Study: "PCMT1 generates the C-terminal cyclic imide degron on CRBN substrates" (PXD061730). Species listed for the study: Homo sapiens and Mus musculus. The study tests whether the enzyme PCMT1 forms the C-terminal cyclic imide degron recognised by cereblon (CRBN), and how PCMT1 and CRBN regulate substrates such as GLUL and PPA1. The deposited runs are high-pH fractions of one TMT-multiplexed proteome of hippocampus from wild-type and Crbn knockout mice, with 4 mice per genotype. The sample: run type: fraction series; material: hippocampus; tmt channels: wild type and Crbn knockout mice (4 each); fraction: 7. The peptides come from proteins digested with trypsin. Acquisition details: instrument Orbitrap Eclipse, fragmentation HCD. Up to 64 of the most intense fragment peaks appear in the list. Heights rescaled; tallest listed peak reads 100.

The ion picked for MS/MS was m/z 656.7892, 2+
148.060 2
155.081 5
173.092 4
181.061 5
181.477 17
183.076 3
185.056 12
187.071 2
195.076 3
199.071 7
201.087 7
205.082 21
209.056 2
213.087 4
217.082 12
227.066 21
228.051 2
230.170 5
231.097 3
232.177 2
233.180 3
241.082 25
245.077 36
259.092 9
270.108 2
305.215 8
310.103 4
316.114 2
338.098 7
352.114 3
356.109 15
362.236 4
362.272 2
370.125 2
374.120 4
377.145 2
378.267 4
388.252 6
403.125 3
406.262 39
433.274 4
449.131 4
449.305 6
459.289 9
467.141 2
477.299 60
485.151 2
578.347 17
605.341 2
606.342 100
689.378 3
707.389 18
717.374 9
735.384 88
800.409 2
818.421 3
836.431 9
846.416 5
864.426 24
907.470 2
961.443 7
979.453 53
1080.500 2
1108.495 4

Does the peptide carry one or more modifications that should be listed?
Yes, this peptide has a TMTpro tag on the N-terminus.

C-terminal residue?
Aspartate, i.e. D.

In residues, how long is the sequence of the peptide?
9 amino acid residues.

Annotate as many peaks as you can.
205.082 is y2 +AD | 406.262 is b1 +(+304.21)-T | 477.299 is b2 +A | 606.342 is b3 +E | 735.384 is b4 +E | 864.426 is b5 +E | 979.453 is b6 +D | 1108.495 is b7 +E | 187.071 is y2-H2O | 316.114 is y3-H2O | 459.289 is b2-H2O | 717.374 is b4-H2O | 846.416 is b5-H2O | 961.443 is b6-H2O | 378.267 is a1 | 449.305 is a2 | 578.347 is a3 | 707.389 is a4 | 836.431 is a5 | 1080.500 is a7 | 173.092 is int AE-CO | 183.076 is int AE-H2O | 201.087 is int AE | 217.082 is int ED-CO | 227.066 is int ED-H2O | 231.097 is int EE-CO | 241.082 is int EE-H2O | 245.077 is int ED | 259.092 is int EE | 356.109 is int EED-H2O | 374.120 is int EED | 305.215 is cleaved tag

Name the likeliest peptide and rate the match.
(+304.21)-TAEEEDEAD
Assignment confidence: 0.99
Other candidates: none

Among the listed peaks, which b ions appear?
b1, b2, b3, b4, b5, b6 and b7.

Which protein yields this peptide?
Parathymosin (Ptms, Q9D0J8, Mus musculus), residues 81 to 89.